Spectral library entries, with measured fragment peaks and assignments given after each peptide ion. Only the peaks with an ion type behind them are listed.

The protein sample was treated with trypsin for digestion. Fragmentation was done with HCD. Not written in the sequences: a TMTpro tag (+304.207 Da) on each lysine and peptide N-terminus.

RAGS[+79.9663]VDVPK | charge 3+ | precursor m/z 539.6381
274.689 110 y2++
295.190 25 b3++
305.213 31 whole tag
329.700 155 b4-H3PO4++
379.235 50 b5-H3PO4++
436.748 421 b6-H3PO4++
451.318 125 y1+
485.736 195 b6++
486.282 101 b7-H3PO4++
506.978 999 precursor-H3PO4+++
533.633 18 precursor-H2O+++
534.808 17 b8-H3PO4++
535.270 69 b7++
548.371 431 y2+
647.439 115 y3+
762.465 24 y4+
861.533 21 y5+
872.487 116 b6-H3PO4+
970.464 18 b6+
971.555 68 b7-H3PO4+
1069.533 15 b7+
Estimated confidence: 99%

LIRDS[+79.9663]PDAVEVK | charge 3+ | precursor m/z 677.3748
305.212 166 whole tag
344.243 39 b3++
401.757 115 b4++
418.296 65 b1+
436.267 639 b5-H3PO4++
451.317 999 y1+
485.255 73 b5++
531.379 38 b2+
542.306 176 b7-H3PO4++
550.386 161 y2+
577.826 46 b8-H3PO4++
591.295 240 b7++
626.813 83 b8++
644.715 919 precursor-H3PO4+++
661.417 44 y3-H2O+
671.370 97 precursor-H2O+++
679.427 178 y3+
691.880 62 b10-H3PO4++
740.867 60 b10++
741.414 41 b11-H3PO4++
778.495 112 y4+
849.531 219 y5+
871.526 84 b5-H3PO4+
1061.610 325 y7+
Estimated confidence: 99%

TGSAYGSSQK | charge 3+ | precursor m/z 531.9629
101.071 24 Q immonium
136.075 536 Y immonium
216.097 63 internal SQ
281.679 98 y2-NH3++
290.192 61 y2++
305.213 73 whole tag
325.194 67 y3-NH3++
333.708 24 y3++
406.261 33 b1+
451.319 783 y1+
463.282 39 b2+
550.314 205 b3+
561.367 24 y2-H2O+
562.350 193 y2-NH3+
579.377 245 y2+
593.356 101 a4+
603.340 88 b4-H2O+
621.351 999 b4+
648.398 28 y3-H2O+
649.383 30 y3-NH3+
666.409 188 y3+
753.440 77 y4+
756.419 70 a5+
784.413 283 b5+
792.452 39 y5-H2O+
810.461 101 y5+
841.434 249 b6+
900.472 29 a7+
910.456 59 b7-H2O+
928.466 61 b7+
997.486 29 b8-H2O+
Estimated confidence: 99%

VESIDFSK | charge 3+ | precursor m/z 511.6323
102.055 20 E immonium
120.080 688 F immonium
173.128 54 internal SI-CO
201.123 31 internal SI
207.112 47 internal FS-CO
217.081 39 internal ES
217.096 24 internal FS-H2O
229.117 66 internal ID
235.107 221 internal FS
260.673 19 y2-H2O++
263.102 35 internal DF
269.679 43 y2++
305.213 102 whole tag
316.149 55 internal SID
334.208 23 y3-H2O++
343.212 17 y3++
376.287 47 a1+
391.720 17 y4-H2O++
404.282 234 b1+
451.318 732 y1+
505.329 29 a2+
520.340 47 y2-H2O+
533.323 340 b2+
538.350 999 y2+
592.360 63 a3+
602.345 352 b3-H2O+
620.355 764 b3+
667.405 28 y3-H2O+
685.418 205 y3+
705.444 70 a4+
715.428 57 b4-H2O+
733.439 136 b4+
782.434 51 y4-H2O+
800.444 191 y4+
830.455 23 b5-H2O+
848.465 804 b5+
Estimated confidence: 99%

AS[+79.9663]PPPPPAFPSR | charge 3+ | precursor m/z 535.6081
175.118 86 y1+
305.213 150 whole tag
337.682 66 y6++
342.175 89 y3-NH3+
348.254 52 a1+
359.201 80 y3+
376.250 83 b1+
386.210 163 y7++
413.216 56 internal PPAF
434.735 120 y8++
435.237 123 y8++ 13C
445.270 692 b2-H3PO4+
542.323 674 b3-H3PO4+
543.247 135 b2+
577.306 84 y5+
640.299 147 b3+
674.358 748 y6+
754.388 52 y7-NH3+
771.410 999 y7+
868.462 397 y8+
869.465 429 y8+ 13C
Estimated confidence: 99%